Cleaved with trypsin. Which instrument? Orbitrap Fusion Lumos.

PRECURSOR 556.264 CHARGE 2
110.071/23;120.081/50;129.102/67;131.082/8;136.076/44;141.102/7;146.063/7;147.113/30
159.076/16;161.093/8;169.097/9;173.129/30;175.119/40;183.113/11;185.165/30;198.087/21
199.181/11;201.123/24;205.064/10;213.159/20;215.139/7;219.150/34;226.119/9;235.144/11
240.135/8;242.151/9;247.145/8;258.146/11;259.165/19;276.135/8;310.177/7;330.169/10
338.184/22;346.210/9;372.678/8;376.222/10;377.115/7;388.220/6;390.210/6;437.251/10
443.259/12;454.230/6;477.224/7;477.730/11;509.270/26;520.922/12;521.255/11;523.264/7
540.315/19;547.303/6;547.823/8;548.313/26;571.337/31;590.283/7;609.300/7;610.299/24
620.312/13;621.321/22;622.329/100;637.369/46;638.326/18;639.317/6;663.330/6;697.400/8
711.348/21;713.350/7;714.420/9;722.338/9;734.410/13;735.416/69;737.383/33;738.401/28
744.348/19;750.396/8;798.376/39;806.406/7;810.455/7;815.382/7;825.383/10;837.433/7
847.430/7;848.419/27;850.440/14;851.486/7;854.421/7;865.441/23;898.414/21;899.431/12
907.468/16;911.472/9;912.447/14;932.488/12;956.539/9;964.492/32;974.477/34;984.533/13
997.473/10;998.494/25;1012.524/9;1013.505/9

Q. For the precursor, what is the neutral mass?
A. From (m/z − 1.00728) × 2 we get 1110.513 Da.

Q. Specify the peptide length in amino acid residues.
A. 10 residues.

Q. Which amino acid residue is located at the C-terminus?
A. Arginine, symbol R.

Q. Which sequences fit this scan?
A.
  M[+15.9949]GGDLGQVYR (prob. 0.99)

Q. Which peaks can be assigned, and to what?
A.
- 136.08: Imm-Y
- 175.12: y1
- 198.09: b3-CH4SO
- 205.06: b2
- 338.18: y2
- 377.12: b4
- 437.25: y3
- 454.23: y8++
- 547.30: y4-H2O
- 622.33: y5
- 735.42: y6
- 850.44: y7
- 907.47: y8
- 964.49: y9

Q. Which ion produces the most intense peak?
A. The peak at m/z 622.329 belongs to y5, i.e. the last 5 residues (GQVYR), charge 1+.